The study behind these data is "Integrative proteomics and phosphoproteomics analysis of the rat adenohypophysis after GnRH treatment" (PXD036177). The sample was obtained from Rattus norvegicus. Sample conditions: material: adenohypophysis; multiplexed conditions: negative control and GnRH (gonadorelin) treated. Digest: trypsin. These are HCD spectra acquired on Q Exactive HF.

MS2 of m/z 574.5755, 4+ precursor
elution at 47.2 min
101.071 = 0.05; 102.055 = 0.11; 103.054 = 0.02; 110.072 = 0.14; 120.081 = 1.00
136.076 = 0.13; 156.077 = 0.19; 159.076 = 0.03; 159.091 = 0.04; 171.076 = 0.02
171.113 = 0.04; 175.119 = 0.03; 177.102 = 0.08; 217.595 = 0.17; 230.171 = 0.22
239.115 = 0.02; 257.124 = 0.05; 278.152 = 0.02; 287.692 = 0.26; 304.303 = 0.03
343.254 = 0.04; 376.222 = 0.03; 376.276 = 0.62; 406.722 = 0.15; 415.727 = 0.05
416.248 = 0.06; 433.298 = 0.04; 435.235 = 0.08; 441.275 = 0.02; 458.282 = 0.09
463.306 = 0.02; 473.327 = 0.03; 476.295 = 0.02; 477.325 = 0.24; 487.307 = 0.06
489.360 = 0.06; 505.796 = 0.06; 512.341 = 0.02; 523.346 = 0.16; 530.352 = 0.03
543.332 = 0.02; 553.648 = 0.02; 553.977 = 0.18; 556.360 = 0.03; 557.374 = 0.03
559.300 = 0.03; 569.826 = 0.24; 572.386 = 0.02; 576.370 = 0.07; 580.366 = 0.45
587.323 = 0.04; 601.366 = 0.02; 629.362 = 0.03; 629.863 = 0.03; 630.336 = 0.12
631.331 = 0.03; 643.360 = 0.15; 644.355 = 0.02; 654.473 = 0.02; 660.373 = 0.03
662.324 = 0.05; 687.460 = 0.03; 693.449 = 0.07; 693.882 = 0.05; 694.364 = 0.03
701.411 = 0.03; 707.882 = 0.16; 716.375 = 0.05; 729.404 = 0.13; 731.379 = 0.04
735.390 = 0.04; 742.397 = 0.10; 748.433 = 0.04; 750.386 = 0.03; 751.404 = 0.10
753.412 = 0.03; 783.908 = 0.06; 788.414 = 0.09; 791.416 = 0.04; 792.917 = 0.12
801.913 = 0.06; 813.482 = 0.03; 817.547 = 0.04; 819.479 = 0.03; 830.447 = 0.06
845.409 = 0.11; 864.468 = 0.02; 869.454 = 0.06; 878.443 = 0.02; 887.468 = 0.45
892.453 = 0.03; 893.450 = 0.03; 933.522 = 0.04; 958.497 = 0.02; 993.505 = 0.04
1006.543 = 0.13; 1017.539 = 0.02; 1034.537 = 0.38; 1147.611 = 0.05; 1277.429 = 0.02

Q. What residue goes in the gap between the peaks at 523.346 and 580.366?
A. Peak-to-peak difference 57.020; matches glycine (G), residue mass 57.021.

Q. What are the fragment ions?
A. y1 +K(tmt) = 376.276, y2 +F = 523.346, y3 +G = 580.366, y4 +I = 693.449, b6 2+ = 441.275, b7 2+ +E = 505.796, b8 2+ +Q = 569.826, b9 2+ +F = 643.360, b10 2+ +E = 707.882, b11 2+ +S = 751.404, b5-NH3 2+ = 376.222, b11-H2O 2+ = 742.397, b12-H2O 2+ = 792.917, imm Q = 101.071, imm E = 102.055, imm F = 120.081, cleaved tag = 230.171

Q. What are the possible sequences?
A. (tmt)-VRPGELEQFESTIGFK(tmt) (99%)

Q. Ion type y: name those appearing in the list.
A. y1, y2, y3 and y4.